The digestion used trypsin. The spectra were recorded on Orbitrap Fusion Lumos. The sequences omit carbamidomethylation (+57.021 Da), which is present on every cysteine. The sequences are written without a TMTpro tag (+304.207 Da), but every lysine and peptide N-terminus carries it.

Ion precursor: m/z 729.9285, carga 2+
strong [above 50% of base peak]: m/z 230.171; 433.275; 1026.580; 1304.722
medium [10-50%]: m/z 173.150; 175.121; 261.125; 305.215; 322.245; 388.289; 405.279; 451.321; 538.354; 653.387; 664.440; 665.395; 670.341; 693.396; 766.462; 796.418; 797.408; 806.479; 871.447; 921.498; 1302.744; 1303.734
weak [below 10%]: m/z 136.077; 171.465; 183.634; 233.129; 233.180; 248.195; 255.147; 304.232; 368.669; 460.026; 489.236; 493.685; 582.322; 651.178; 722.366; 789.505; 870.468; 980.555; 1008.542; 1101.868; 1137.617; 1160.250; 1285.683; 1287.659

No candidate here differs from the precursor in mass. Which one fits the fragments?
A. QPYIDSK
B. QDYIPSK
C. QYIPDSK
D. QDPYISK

A (QPYIDSK).

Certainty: 99%
Interpreted peaks: 451.32 y1+ | 538.35 y2+ | 653.39 y3+ | 766.46 y4+ | 1026.58 y6+ | 433.28 b1+ | 693.40 b3+ | 806.48 b4+ | 921.50 b5+ | 1008.54 b6+ | 405.28 a1+ | 665.40 a3+ | 233.13 internal PY-CO | 261.13 internal PY | 489.24 internal PYID | 136.08 imm(Y) | 305.22 tag ion